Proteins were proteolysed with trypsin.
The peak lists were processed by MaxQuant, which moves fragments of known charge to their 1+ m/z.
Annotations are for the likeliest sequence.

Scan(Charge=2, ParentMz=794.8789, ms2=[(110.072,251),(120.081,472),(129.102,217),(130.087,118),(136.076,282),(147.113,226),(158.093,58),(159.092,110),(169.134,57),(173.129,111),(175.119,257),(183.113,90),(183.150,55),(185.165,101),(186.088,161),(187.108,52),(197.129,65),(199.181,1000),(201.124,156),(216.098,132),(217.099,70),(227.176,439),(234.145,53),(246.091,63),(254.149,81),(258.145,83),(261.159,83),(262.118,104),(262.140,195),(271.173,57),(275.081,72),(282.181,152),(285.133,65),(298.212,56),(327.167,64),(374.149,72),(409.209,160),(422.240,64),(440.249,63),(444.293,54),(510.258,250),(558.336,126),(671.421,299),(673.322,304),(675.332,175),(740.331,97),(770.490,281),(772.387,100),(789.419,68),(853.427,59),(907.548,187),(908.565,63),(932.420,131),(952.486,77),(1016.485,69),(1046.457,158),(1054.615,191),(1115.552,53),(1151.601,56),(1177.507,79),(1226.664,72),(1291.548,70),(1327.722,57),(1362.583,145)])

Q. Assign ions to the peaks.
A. 147.11 -> y1; 262.14 -> y2; 409.21 -> y3; 510.26 -> y4; 673.32 -> y5; 772.39 -> y6; 932.42 -> y7; 1046.46 -> y8; 1177.51 -> y9; 1291.55 -> y10; 1362.58 -> y11; 227.18 -> b2; 298.21 -> b3; 129.10 -> y1-H2O; 130.09 -> y1-NH3; 199.18 -> a2; 158.09 -> int. AN-CO; 186.09 -> int. AN; 246.09 -> int. NM; 275.08 -> int. NC[+57.0215]; 374.15 -> int. NC[+57.0215]V; 120.08 -> imm F; 136.08 -> imm Y

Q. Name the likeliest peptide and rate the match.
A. LIANMNC[+57.0215]VYTFDK - 99%

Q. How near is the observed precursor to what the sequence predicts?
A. The theoretical value, m/z 794.8785, yields a relative error of +0.4 ppm.

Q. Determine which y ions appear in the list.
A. y1, y2, y3, y4, y5, y6, y7, y8, y9, y10 and y11.

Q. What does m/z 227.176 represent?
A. The peak at m/z 227.176 belongs to b2, i.e. the first 2 residues (LI), charge 1+.